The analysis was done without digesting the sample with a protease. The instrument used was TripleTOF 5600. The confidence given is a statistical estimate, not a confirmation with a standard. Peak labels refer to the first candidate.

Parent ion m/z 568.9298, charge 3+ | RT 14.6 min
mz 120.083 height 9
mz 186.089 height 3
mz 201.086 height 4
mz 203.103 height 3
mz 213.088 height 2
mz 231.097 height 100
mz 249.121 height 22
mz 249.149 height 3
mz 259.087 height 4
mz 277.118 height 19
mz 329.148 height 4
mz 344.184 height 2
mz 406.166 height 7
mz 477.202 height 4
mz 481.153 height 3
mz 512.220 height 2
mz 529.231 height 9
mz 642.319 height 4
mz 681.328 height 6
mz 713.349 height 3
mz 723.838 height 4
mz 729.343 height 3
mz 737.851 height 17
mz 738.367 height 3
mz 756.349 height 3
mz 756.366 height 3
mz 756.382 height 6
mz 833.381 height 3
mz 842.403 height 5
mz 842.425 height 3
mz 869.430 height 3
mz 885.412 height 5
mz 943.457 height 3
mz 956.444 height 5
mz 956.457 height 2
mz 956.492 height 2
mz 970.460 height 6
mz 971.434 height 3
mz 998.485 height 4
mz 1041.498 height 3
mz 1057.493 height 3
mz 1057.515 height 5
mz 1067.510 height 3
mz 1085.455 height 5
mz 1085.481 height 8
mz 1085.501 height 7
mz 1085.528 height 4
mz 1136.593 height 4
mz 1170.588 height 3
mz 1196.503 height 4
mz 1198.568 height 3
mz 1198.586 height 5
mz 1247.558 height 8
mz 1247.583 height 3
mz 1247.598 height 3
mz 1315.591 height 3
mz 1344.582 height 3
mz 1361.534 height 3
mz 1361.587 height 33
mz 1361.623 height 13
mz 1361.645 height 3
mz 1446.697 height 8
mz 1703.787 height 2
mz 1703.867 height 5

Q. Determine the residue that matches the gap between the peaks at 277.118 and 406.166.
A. Gap 129.048: glutamate (E), residue mass 129.043.

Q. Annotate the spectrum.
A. 231.10 y2; 344.18 y3; 277.12 b2; 406.17 b3; 477.20 b4; 833.38 b7; 1247.56 b10; 1361.59 b11; 681.33 b11 2+; 737.85 b12 2+; 213.09 y2-H2O; 971.43 b8-H2O; 1344.58 b11-NH3; 729.34 b12-NH3 2+; 249.12 a2; 201.09 int EA; 329.15 int AEQ; 120.08 immonium F

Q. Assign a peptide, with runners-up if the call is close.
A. FEEAEQVREENLPD
Match confidence: 99%

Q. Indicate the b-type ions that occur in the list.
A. b2, b3, b4, b7, b10, b11 and b12.

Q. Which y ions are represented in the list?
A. y2 and y3.

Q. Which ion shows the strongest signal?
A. That's y2 at m/z 231.097, in other words the last 2 residues (PD), charge 1+.